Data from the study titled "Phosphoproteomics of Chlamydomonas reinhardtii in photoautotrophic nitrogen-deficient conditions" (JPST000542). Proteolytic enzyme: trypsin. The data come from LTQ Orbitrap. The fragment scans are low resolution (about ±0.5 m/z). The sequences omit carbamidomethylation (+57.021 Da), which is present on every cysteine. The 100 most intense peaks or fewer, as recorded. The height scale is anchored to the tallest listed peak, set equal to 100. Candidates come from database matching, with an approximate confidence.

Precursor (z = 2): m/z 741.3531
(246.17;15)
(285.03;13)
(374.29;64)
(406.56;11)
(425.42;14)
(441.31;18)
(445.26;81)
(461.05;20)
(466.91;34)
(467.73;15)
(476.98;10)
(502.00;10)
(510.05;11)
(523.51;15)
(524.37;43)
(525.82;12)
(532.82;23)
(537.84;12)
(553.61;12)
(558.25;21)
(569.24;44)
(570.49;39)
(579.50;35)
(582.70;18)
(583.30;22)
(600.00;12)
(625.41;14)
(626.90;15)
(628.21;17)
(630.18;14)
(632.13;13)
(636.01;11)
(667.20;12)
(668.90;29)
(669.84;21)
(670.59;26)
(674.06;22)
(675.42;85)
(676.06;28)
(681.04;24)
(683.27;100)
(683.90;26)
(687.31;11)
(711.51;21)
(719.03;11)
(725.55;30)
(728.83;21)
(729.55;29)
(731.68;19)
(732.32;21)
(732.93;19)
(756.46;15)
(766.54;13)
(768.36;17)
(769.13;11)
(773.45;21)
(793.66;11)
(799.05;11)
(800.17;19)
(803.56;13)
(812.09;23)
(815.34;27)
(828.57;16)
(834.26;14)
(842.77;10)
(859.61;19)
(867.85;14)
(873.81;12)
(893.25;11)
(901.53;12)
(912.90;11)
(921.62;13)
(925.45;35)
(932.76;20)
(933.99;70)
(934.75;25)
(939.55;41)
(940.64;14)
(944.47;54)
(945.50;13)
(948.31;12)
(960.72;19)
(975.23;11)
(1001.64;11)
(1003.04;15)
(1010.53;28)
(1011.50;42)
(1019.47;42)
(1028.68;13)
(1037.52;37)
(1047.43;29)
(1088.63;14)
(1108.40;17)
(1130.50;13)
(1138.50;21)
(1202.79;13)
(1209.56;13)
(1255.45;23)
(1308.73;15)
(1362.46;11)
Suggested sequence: LLS[Phospho]SGEEQLAGAAR, 90%; else LLSS[Phospho]GEEQLAGAAR, 10%
Mods: phosphorylation on S3
Chemical formula: C58H101N18O25P
Calculated monoisotopic mass: 1480.6923 Da
Precursor mass error: -0.4 ppm
Cleavages seen: 9 of 13
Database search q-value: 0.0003
Peak annotations, taking the likeliest candidate: 246.17 [y2] | 374.29 [y4] | 445.26 [y5] | 558.25 [y6] | 569.24 [b6-H3PO4] | 579.50 [y12-H3PO4^2+] | 667.20 [b6] | 732.32 [precursor-H2O^2+] | 815.34 [y8] | 939.55 [b9-H3PO4] | 940.64 [b9-H3PO4 isotope] | 944.47 [y9] | 945.50 [y9 isotope] | 1001.64 [y10] | 1010.53 [b10-H3PO4] | 1019.47 [b9-H2O] | 1037.52 [b9] | 1088.63 [y11] | 1108.40 [b10] | 1138.50 [b12-H3PO4] | 1209.56 [b13-H3PO4] | 1255.45 [y12]